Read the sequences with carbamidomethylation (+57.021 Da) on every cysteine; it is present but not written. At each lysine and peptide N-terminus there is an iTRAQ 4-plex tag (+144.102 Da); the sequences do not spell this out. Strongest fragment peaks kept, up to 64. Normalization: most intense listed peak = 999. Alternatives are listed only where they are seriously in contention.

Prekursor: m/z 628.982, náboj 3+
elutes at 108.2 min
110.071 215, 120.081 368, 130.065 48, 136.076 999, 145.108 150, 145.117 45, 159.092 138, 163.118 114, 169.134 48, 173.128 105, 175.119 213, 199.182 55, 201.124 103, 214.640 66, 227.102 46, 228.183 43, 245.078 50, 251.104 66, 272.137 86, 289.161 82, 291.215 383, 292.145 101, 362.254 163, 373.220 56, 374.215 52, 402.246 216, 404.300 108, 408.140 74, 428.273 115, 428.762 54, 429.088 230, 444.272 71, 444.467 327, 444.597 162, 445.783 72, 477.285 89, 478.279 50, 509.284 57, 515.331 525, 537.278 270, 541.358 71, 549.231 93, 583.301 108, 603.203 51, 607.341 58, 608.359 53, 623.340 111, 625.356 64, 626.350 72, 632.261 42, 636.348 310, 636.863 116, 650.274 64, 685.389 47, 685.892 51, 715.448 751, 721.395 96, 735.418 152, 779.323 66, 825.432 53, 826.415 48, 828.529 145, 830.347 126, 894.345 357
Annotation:
- 175.12: y1
- 289.16: y2
- 402.25: y3
- 515.33: y4
- 715.45: y6
- 828.53: y7
- 292.15: b1
- 549.23: b3
- 650.27: b4
- 779.32: b5
- 894.35: b6
- 272.14: y2-17
- 632.26: b4-18
- 830.35: b6-64
- 173.13: int LS-28
- 201.12: int LS
- 245.08: int ED
- 408.14: int EDY
- 136.08: immonium Y
- 145.11: whole tag
Match: M(ox)PCTEDYLSLILNR (0.99)
Mods: oxidation on M1
Molecular formula: C78[13C]3H133N20[15N]O26S2
Calculated mass: 1883.9243 Da
Matched intensity: 47%
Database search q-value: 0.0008
Species: Bos taurus
Neutral mass: 1883.924 Da
Order taken from the database: P2-C3, S9-L10

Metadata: The sample is from Homo sapiens. Experimental condition: strain: HCT116; material: cells; health: colorectal cancer; itraq mix: metastatic clone (116, 117) vs non-metastatic parent clone (114, 115). Digestion enzyme: trypsin. Acquisition instrument: LTQ Orbitrap Velos.